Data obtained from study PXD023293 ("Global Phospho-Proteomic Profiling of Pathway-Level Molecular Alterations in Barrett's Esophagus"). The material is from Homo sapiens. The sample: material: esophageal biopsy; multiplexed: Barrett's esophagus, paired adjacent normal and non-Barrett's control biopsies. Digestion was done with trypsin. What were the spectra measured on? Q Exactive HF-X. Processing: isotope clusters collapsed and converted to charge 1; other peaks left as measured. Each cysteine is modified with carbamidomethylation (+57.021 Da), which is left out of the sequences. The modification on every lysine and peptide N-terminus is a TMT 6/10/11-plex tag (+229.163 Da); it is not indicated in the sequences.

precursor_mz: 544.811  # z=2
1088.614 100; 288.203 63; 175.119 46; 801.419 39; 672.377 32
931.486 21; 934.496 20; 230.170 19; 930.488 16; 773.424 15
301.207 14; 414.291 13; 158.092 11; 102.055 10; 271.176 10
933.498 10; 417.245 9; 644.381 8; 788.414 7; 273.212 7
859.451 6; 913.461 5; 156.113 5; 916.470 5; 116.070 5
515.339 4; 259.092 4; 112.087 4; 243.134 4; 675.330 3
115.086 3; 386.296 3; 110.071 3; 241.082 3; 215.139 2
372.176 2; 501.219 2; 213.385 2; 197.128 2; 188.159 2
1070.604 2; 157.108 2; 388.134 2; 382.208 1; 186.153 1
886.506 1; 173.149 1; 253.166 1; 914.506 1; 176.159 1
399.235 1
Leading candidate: ALEEEIR
Certainty: 75%
Other candidates: ALEEELR (prob. 15%)
Precursor neutral mass: 1087.607 Da
Fragment matches, taking the likeliest candidate:
| m/z | ion |
|---|---|
| 1088.614 | precursor |
| 288.203 | y2 |
| 175.119 | y1 |
| 801.419 | b5 |
| 672.377 | b4 |
| 230.170 | whole tag |
| 773.424 | a5 |
| 301.207 | b1 |
| 414.291 | b2 |
| 158.092 | y1-NH3 |
| 102.055 | Imm-E |
| 271.176 | y2-NH3 |
| 417.245 | y3 |
| 644.381 | a4 |
| 788.414 | y6 |
| 273.212 | a1 |
| 515.339 | a3 |
| 259.092 | EE internal |
| 112.087 | Imm-R-NH3 |
| 243.134 | LE internal |
| 675.330 | y5 |
| 386.296 | a2 |
| 241.082 | EE-H2O internal |
| 215.139 | LE-CO internal |
| 372.176 | LEE internal |
| 501.219 | LEEE internal |
| 157.108 | y1-H2O |
| 388.134 | EEE internal |
| 886.506 | a6 |
| 914.506 | b6 |
| 399.235 | y3-H2O |